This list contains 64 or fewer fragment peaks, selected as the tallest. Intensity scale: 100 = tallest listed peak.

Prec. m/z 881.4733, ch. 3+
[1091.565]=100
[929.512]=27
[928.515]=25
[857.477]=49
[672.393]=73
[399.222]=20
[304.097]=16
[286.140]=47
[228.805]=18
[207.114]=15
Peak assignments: y6 672.393, y8 +GQ 857.477, y9 +A 928.515, y10 +Y 1091.565, b3 +DGI 286.140, b4 +I 399.222, y9 isotope 929.512
Suggested sequence: DGIIDLLAGTAGGIANVYAGQPLDTVK [possible]

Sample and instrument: The specimen is from Caenorhabditis elegans. Sample conditions: material: whole animals, neuronal proteins labelled by TurboID; genotype: pan-neuronal pkc-1(A160E) gain of function; pan-neuronal TurboID; time: young adult; extract: streptavidin-enriched proteins, total peptides. Enzyme used for proteolysis: trypsin. Instrument used: Q Exactive HF. Fragmentation used: HCD.